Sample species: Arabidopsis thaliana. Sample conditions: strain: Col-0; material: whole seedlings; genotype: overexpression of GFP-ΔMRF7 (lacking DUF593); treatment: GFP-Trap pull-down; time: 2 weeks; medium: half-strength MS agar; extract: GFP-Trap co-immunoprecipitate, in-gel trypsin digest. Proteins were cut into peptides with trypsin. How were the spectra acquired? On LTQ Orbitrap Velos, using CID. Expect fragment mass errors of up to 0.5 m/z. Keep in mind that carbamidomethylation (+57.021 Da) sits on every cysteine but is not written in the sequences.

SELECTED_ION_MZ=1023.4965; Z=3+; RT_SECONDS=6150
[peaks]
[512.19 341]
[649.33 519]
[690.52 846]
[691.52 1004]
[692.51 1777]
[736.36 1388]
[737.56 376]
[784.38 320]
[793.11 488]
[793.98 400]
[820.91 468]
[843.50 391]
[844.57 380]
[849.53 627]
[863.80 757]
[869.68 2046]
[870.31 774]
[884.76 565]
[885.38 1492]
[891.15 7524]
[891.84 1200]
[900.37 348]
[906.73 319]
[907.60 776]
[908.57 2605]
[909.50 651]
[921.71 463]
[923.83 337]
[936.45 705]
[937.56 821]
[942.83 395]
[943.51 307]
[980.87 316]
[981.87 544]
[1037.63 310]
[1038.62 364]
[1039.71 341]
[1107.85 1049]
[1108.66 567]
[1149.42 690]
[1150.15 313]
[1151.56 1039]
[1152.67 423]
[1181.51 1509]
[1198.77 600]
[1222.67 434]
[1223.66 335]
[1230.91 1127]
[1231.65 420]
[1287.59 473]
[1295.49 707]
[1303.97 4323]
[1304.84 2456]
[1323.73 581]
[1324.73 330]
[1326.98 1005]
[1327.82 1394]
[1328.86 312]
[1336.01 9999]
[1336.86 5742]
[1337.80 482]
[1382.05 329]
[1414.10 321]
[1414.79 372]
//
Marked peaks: 512.19: y3 | 649.33: y4 | 690.52: b7-H2O | 692.51: b12 2+ | 736.36: y5 | 793.11: y14 2+ | 843.50: y15 2+ | 849.53: y6 | 891.15: y23 3+ or y16-H2O 2+ | 936.45: y7 | 1037.63: y8 | 1107.85: y19 2+ | 1151.56: y9 | 1152.67: y9 iso1 | 1181.51: y20 2+ | 1222.67: y10 | 1223.66: y10 iso1 | 1230.91: y21 2+ | 1323.73: y11 | 1324.73: y11 iso1 | 1326.98: y23-H2O 2+ or y23-NH3 2+ | 1336.01: y23 2+
Top candidate: ELGVPIVM(ox)HDYLTGGFTANTSLSHYCR(me)
How sure: fairly confident
Calculated monoisotopic mass: 3067.4532 Da
Precursor error: +4.7 ppm
Intensity explained: 46%
Bond coverage: 15 of 26
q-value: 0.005
Species: Arabidopsis thaliana
Precursor neutral mass: 3067.468 Da
Residues the ladder does not order: E1-V4, P5-I6, H9-L12, G14-F16, Y25-R27